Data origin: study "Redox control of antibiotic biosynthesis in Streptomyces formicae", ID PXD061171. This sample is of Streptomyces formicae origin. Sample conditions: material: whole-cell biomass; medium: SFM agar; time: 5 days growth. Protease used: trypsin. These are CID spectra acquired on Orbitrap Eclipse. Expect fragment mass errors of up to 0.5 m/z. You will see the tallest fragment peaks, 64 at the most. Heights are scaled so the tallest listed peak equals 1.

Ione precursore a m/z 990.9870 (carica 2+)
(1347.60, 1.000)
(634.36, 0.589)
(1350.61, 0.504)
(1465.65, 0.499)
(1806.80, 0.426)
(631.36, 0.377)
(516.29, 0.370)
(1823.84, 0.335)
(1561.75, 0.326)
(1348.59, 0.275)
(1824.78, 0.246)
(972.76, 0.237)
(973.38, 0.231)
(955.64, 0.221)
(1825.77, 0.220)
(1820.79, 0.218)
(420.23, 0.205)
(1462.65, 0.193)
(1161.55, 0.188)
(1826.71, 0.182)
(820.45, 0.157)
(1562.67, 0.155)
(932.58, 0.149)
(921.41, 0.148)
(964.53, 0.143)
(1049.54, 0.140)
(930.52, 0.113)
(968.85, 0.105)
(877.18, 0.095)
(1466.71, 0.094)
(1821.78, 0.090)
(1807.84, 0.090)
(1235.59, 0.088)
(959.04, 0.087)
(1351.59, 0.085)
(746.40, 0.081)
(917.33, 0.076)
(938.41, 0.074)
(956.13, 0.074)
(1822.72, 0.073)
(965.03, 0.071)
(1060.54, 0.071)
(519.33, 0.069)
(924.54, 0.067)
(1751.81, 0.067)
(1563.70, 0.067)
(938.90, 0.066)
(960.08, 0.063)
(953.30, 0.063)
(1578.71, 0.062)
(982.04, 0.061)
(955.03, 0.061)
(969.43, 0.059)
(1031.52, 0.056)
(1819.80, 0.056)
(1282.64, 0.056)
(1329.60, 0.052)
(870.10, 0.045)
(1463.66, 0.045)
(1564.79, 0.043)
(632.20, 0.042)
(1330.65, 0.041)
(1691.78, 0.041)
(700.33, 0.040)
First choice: [TMTpro]-DVDWTQWDDLLDR [99%]
Formula: C82[13C]7H130N20[15N]2O29; Precursor mass error: +2.3 ppm; Backbone bonds with an ion: 12 of 12; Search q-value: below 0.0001; From protein: CTP synthase (pyrG, A0A291Q5H8); Location: 282-294; Taxon: Streptomyces formicae; Observed mass: 1979.959 Da
Peak assignments: b1 420.23; y4 516.29; b2 519.33; y5 631.36; y5 isotope 632.20; b3 634.36; y6 746.40; b4 820.45; b5 921.41; y7 932.58; precursor-H2O²⁺ 982.04; b6-H2O 1031.52; b6 1049.54; y8 1060.54; y9 1161.55; b7 1235.59; y10-H2O 1329.60; y10 1347.60; y10 isotope 1348.59; b8 1350.61; b8 isotope 1351.59; y11 1462.65; y11 isotope 1463.66; b9 1465.65; b9 isotope 1466.71; y12 1561.75; y12 isotope 1562.67; b10 1578.71; b11 1691.78; b12 1806.80; b12 isotope 1807.84